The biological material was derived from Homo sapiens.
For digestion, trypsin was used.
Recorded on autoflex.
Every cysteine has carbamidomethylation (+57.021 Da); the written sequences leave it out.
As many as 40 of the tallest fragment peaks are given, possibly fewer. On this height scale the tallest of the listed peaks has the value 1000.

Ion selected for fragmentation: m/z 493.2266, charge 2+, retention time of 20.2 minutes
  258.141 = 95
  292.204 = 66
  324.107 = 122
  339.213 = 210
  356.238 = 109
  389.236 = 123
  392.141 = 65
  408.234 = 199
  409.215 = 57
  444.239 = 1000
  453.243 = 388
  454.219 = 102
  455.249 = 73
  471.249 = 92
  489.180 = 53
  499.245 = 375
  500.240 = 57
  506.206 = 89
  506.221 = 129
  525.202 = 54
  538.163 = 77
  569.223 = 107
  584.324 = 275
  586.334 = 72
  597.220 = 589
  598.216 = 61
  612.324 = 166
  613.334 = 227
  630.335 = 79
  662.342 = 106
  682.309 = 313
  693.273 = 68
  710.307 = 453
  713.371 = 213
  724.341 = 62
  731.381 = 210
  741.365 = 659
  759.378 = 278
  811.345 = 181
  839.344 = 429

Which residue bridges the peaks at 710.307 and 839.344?
Spacing 129.037 -> glutamate (E), residue mass 129.043.

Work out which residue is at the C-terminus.
The residue is lysine (K).

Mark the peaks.
258.141,y2-H2O
324.107,b2
339.213,b3-H3PO4
389.236,y3
444.239,precursor-H3PO4^2
499.245,b4-H3PO4
569.223,a4
597.220,b4
612.324,b5-H3PO4
662.342,y5
682.309,a5
693.273,b5-NH3
710.307,b5
731.381,y6-H3PO4
741.365,b6-H3PO4
811.345,y6-H2O
839.344,b6

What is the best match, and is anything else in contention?
RS[+79.9663]LCLEK, near certain

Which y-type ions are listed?
y3 and y5.